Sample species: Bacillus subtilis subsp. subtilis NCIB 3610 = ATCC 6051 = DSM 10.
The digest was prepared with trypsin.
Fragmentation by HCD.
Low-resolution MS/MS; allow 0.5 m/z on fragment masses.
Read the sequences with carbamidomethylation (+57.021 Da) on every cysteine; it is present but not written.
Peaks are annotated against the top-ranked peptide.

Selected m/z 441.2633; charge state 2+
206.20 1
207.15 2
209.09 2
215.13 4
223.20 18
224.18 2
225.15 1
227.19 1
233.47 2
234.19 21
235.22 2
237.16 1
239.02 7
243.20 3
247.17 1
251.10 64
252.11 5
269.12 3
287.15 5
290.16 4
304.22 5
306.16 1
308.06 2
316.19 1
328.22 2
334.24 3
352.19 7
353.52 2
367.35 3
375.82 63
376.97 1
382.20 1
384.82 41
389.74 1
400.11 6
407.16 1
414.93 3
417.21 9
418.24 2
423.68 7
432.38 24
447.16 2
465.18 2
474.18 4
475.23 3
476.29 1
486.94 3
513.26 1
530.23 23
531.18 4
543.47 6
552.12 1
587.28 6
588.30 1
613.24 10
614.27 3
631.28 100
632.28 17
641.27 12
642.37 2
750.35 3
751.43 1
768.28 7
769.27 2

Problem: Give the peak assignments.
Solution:
304.22: y2
417.21: y3
530.23: y4
631.28: y5
384.82: y6 2+
251.10: b2
352.19: b3
287.15: y2-NH3
400.11: y3-NH3
613.24: y5-H2O
750.35: y6-H2O
375.82: y6-H2O 2+
334.24: b3-H2O
223.20: a2
432.38: precursor-H2O 2+
418.24: y3 13C
531.18: y4 13C
632.28: y5 13C
751.43: y6-H2O 13C

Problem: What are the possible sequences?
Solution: LHTILER
Certainty: fairly confident

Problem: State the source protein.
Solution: ATP-dependent protease ATPase subunit ClpY (clpY, P39778), residues 419 to 425.